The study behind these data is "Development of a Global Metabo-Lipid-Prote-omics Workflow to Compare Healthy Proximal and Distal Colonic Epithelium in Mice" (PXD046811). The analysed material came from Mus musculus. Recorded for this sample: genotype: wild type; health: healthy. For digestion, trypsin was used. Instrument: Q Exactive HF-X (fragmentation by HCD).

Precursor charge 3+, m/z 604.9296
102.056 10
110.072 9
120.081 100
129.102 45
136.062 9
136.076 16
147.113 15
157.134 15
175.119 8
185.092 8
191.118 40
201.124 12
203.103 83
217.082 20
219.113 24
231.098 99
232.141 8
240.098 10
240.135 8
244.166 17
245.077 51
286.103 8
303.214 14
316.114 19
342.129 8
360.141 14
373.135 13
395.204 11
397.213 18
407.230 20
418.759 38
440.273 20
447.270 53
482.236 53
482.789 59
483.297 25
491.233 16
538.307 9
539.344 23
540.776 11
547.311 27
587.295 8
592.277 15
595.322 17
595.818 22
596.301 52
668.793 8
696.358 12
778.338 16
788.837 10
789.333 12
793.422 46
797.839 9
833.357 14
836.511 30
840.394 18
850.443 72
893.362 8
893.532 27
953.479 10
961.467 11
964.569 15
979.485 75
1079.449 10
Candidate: FAEEKEWDGETSC(+57.02)PK (99%)
Calculated monoisotopic mass: 1811.7672 Da; Precursor error: -0.1 ppm; Source protein: Cell death regulator Aven (Aven, Q9D9K3); Location: 145-159; Precursor neutral mass: 1811.767 Da
Peak assignments:
F immonium: 120.081
y1-18: 129.102
a2: 191.118
b2: 219.113
y2: 244.166
y4: 491.233
y7: 778.338
y5: 592.277
y1: 147.113
y14^2: 833.357
y13-17^2: 789.333
E immonium: 102.056
y9: 1079.449
y13-18^2: 788.837
y13^2: 797.839
y8: 893.362
y11^2: 668.793
Likely also present: TEEGPTLSYGR (2+), giving y1 175.119, b2 231.098, y2 232.141, b3 360.141, y3 395.204, y4 482.236, y5 595.322, y7 793.422, y8 850.443, y9 979.485